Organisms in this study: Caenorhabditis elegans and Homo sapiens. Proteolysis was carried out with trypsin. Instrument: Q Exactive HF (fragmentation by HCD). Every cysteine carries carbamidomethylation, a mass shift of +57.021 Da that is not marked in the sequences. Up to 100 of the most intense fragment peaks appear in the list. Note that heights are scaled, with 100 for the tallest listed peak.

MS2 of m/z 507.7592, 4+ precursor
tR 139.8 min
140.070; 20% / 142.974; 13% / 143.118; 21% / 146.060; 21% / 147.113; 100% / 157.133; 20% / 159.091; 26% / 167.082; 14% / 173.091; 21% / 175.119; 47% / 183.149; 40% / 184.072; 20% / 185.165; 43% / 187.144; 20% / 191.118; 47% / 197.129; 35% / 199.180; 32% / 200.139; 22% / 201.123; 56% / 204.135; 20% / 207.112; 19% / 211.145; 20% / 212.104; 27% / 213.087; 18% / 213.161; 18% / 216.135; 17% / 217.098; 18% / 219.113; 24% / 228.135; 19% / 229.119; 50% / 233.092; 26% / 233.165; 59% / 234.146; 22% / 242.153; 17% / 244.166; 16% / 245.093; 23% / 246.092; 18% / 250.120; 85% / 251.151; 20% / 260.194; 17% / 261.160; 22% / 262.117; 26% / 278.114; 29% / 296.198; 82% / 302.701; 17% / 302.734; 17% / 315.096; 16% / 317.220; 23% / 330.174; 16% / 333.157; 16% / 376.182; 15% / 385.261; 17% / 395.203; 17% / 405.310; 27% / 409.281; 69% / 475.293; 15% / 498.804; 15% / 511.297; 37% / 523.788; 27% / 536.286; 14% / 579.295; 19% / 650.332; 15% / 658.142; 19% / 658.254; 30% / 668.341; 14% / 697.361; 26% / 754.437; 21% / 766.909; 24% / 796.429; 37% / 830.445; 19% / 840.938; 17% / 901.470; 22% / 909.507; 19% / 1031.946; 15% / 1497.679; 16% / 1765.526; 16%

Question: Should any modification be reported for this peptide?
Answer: No, nothing to report.

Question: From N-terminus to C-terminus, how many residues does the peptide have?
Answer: 17 amino acid residues.

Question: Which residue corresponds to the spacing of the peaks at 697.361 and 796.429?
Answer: The peaks are 99.068 apart, matching valine (V) with residue mass 99.068.

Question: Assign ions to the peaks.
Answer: y1 +K 147.113 | y4 +HQV 511.297 | y6 +AD 697.361 | y7 +V 796.429 | y8 +L 909.507 | y9 2+ +H 523.788 | y13 2+ 766.909 | b2 +NY 278.114 | y10-NH3 2+ 579.295 | a2 250.120

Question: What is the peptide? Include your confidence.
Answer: NYAFNMLQHLVADHQVK
Estimated confidence: 99%

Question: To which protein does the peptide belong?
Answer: MOG interacting and ectopic P-granules protein 1 (mep-1, Q21502, Caenorhabditis elegans), residues 802 to 818.

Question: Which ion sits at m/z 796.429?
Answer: The peak at m/z 796.429 is assigned to y7, which represents the last 7 residues (VADHQVK), charge 1+.

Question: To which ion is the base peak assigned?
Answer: The ion y1 gives the peak at m/z 147.113; it corresponds to the last residue (K), charge 1+.